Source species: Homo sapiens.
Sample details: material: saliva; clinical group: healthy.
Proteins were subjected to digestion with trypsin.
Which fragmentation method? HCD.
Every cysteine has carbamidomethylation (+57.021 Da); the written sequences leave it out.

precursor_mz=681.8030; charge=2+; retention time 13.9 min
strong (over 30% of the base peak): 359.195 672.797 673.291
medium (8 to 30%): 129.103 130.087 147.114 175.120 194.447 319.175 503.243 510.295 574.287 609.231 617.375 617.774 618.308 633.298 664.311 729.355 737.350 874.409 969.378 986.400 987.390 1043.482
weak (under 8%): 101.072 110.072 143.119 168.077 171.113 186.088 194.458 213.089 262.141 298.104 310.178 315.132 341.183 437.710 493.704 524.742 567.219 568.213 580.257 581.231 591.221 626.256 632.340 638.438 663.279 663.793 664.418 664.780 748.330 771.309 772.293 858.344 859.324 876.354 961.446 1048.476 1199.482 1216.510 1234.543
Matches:
#1 QGQ[+0.9840]SSHYSQPDK (secure)
Elemental formula: C56H83N17O23; Theoretical neutral mass: 1361.5848 Da; Precursor error: +4.9 ppm; Share of listed intensity explained: 66%; Protein match: Repetin (RPTN, Q6XPR3); Organism: Homo sapiens
Fragment assignments: [(147.11, "y1"), (262.14, "y2"), (359.20, "y3"), (574.29, "y5"), (737.35, "y6"), (874.41, "y7"), (437.71, "y7^2+"), (961.45, "y8"), (1048.48, "y9"), (524.74, "y9^2+"), (1234.54, "y11"), (617.77, "y11^2+"), (186.09, "b2"), (315.13, "b3"), (626.26, "b6"), (876.35, "b8"), (129.10, "y1-H2O"), (130.09, "y1-NH3"), (341.18, "y3-H2O"), (580.26, "y10-H2O^2+"), (168.08, "b2-H2O"), (298.10, "b3-NH3"), (609.23, "b6-NH3"), (771.31, "b7-H2O"), (772.29, "b7-NH3"), (858.34, "b8-H2O"), (859.32, "b8-NH3"), (986.40, "b9-H2O"), (987.39, "b9-NH3"), (493.70, "b9-H2O^2+"), (101.07, "a1"), (672.80, "parent-H2O^2+"), (673.29, "parent-NH3^2+"), (213.09, "int PD"), (110.07, "immonium H")]